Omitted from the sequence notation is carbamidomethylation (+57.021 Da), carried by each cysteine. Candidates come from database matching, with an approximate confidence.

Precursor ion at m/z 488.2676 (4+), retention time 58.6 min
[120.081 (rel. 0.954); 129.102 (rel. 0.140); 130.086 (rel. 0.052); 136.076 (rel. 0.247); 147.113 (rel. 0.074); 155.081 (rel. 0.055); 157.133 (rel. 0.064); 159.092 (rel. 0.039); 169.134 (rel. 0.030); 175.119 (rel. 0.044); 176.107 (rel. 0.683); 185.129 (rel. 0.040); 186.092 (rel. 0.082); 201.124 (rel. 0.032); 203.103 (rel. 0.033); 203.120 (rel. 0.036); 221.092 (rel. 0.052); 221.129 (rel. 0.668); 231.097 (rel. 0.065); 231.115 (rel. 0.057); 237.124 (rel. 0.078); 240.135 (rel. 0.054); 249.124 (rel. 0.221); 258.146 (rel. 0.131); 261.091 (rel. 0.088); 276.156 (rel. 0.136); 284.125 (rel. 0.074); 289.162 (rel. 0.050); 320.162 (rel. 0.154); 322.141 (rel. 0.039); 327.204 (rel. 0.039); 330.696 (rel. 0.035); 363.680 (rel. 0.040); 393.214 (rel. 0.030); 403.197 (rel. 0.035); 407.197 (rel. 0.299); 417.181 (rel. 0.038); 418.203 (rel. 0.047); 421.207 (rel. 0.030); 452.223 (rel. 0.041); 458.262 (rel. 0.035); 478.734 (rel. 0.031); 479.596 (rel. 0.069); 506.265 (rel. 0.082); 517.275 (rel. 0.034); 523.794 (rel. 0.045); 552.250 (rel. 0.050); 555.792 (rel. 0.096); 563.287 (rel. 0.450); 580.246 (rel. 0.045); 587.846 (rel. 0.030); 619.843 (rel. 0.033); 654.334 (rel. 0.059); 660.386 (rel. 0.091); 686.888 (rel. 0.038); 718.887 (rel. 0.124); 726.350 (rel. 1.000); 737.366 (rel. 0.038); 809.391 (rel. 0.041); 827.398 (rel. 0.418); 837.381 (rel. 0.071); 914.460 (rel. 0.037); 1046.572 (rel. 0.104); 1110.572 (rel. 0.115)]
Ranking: {"IATEVPTKPVIM[Oxidation]HVEGGR": 0.90}
Modified residues: oxidation on M12; Calculated monoisotopic mass: 1949.0404 Da; Precursor error: +0.4 ppm; Explained intensity: 13%; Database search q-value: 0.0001; Species: Mycobacterium tuberculosis; Precursor neutral mass: 1949.041 Da; Order not shown by the fragments: I1-A2, T3-V5, P6-T7, P9-V10, I11-M12
Interpreted peaks: {"a2+": 157.133, "y1+": 175.119, "b2+": 185.129, "y3+": 289.162, "y4+": 418.203, "y13+++": 479.596, "y5+": 517.275, "y10-CH4SO++": 523.794, "y10++": 555.792, "y11++": 619.843, "y6+": 654.334, "y13-CH4SO++": 686.888, "y13++": 718.887, "y7-CH4SO+": 737.366, "y8+": 914.460, "y10-CH4SO+": 1046.572, "y10+": 1110.572}
Probable co-eluting peptide: FTYGVMEK, charge 2, m/z 487.74; its peaks: y1+ 147.113, b2+ 249.124, y2+ 276.156, y3+ 407.197, y4+ 506.265, y5+ 563.287, y6+ 726.350, y7+ 827.398

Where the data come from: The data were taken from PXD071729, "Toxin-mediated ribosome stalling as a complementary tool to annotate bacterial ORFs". The origin of the sample is Mycobacterium tuberculosis H37Rv. Digestion: trypsin. Instrument | Orbitrap Eclipse.